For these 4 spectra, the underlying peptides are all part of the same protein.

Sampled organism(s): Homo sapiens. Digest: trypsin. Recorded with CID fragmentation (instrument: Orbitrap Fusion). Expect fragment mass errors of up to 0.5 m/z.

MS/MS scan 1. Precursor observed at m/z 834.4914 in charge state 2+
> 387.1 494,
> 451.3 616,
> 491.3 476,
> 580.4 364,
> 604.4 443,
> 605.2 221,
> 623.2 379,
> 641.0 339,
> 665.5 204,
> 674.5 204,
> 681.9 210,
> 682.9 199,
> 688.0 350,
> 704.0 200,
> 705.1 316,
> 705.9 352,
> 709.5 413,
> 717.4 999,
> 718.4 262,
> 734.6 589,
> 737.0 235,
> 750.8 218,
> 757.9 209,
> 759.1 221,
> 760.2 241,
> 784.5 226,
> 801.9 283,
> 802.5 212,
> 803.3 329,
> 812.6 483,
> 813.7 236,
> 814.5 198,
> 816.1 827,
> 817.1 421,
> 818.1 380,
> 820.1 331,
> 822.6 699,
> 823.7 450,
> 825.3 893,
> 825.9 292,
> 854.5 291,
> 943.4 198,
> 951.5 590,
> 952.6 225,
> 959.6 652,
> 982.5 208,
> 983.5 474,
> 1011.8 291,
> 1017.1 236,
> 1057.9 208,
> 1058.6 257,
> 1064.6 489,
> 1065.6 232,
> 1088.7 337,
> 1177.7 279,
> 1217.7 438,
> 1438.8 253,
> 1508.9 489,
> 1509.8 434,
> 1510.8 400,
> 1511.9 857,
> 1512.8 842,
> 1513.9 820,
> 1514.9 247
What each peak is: 451.3 = y1, 580.4 = y2, 709.5 = y3, 951.5 = y5, 1064.6 = y6, 1177.7 = y7, 491.3 = b2, 604.4 = b3, 717.4 = b4, 959.6 = b6, 1088.7 = b7, 1217.7 = b8, 812.6 = b5-H2O, 802.5 = a5, 825.3 = precursor-H2O++, 605.2 = b3 M+1, 718.4 = b4 M+1, 813.7 = b5-H2O M+1, 952.6 = y5 M+1, 1065.6 = y6 M+1
Best hit: [+304.2071]-GEILLEEEK[+304.2071]
Estimated probability: 99%
Could also be: none found

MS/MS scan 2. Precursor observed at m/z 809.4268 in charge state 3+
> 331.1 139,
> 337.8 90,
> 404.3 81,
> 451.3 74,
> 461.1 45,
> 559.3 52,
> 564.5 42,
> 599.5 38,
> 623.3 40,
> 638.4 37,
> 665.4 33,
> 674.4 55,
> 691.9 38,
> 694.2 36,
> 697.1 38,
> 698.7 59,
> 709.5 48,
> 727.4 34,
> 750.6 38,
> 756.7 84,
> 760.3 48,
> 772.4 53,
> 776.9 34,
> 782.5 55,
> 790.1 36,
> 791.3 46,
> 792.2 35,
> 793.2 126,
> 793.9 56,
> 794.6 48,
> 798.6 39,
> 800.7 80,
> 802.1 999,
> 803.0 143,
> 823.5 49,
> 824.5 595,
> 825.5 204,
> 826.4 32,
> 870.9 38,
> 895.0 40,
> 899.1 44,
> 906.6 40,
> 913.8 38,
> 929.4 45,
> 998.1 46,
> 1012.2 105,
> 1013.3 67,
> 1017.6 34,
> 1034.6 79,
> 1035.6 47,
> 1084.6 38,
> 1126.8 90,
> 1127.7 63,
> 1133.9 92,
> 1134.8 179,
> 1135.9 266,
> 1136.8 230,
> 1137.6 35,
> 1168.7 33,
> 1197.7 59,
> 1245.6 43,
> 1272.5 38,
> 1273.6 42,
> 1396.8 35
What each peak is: 331.1 = y2, 559.3 = y4, 674.4 = y5, 337.8 = y5++, 802.1 = y14++, 895.0 = y16++, 1012.2 = y18++, 404.3 = b1, 638.4 = b3, 709.5 = b4, 824.5 = b5, 1034.6 = b7, 1197.7 = b8, 1396.8 = b10, 727.4 = b11++, 1126.8 = b18++, 1084.6 = y10-NH3, 793.2 = y14-H2O++, 825.5 = b5 M+1, 1035.6 = b7 M+1
Best hit: [+304.2071]-VSFADPIYQAGLADDIDRR
Estimated probability: 99%
Could also be: none found

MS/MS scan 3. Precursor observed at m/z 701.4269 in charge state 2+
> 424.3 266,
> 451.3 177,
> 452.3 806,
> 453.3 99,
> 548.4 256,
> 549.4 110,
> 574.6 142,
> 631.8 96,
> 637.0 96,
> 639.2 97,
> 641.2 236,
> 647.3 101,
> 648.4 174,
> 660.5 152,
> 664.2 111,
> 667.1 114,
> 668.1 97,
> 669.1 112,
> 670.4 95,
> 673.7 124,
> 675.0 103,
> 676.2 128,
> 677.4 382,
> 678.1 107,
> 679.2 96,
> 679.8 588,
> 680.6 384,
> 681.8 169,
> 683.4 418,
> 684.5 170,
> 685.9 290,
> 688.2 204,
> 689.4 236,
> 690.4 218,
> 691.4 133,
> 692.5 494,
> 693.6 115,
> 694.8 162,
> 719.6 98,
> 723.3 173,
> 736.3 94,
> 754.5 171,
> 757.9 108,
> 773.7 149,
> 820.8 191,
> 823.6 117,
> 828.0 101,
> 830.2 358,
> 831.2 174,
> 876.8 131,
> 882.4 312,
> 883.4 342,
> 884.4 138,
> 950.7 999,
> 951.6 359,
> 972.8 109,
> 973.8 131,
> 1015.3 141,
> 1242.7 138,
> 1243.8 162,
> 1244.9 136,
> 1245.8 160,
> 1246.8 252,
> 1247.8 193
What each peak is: 451.3 = y1, 683.4 = y3, 754.5 = y4, 950.7 = y6, 452.3 = b1, 549.4 = b2, 648.4 = b3, 424.3 = a1, 692.5 = precursor-H2O++, 453.3 = b1 M+1, 684.5 = y3 M+1
Best hit: [+304.2071]-FPVATMK[+304.2071]
Estimated probability: 98%
Could also be: none found

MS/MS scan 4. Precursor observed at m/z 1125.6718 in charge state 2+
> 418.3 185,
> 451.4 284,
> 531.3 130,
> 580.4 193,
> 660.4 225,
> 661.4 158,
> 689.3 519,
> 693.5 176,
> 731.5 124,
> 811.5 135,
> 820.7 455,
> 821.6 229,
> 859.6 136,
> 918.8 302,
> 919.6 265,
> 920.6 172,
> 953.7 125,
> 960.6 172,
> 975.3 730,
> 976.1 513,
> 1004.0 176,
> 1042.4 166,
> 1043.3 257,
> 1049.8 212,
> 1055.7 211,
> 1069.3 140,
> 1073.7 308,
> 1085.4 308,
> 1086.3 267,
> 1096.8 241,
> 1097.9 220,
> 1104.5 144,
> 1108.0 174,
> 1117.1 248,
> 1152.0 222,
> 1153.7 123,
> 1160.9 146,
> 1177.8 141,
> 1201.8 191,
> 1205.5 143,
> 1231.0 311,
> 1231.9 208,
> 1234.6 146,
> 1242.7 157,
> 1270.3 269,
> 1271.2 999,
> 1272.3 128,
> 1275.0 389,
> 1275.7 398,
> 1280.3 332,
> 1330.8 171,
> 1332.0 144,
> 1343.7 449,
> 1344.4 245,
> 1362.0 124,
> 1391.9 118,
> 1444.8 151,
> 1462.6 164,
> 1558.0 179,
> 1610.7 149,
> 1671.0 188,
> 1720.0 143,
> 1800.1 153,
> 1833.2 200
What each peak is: 451.4 = y1, 580.4 = y2, 693.5 = y3, 1049.8 = y6, 1177.8 = y7, 1391.9 = y9, 1720.0 = y12, 1833.2 = y13, 418.3 = b1, 531.3 = b2, 731.5 = b4, 859.6 = b5, 960.6 = b6, 1073.7 = b7, 1201.8 = b8, 1330.8 = b9, 1444.8 = b10, 1558.0 = b11, 1671.0 = b12, 1800.1 = b13, 1055.7 = b7-H2O, 1332.0 = b9 M+1
Best hit: [+304.2071]-LIAEQTLQENLIEK[+304.2071]
Estimated probability: 99%
Could also be: none found

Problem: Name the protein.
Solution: Telomere-associated protein RIF1 (RIF1, Q5UIP0).